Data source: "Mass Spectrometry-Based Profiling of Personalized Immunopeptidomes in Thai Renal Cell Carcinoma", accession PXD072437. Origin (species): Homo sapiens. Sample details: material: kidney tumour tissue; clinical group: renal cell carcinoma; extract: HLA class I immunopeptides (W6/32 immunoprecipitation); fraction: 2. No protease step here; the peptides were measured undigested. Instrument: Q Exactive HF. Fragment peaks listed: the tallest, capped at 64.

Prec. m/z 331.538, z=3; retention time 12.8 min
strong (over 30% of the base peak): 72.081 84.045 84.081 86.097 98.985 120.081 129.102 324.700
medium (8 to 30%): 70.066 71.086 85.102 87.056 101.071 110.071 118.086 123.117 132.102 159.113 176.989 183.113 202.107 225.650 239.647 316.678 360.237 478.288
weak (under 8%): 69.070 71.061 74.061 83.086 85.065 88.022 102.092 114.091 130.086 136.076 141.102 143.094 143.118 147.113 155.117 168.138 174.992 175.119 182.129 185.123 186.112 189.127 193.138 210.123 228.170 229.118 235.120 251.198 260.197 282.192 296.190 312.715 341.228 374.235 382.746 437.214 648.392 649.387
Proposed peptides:
#1 RLAHLGVQV 98%
Chemical formula: C44H77N15O11
Theoretical neutral mass: 991.5927 Da
Explained intensity: 41%
Cleavages seen: 6 of 8
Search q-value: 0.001
Protein: Dolichyl-diphosphooligosaccharide--protein glycosyltransferase subunit 1 (RPN1, P04843)
Taxon: Homo sapiens
Fragment ions:
ion	m/z
y1+ +V	118.086
b3+ +RLA	341.228
b4+ +H	478.288
b4++	239.647
b5++ +L	296.190
b6+ +G	648.392
b6++	324.700
b7++ +V	374.235
y2-NH3+	229.118
imm V	72.081
imm Q-NH3	84.045
imm L/I	86.097
imm Q	101.071
imm H	110.071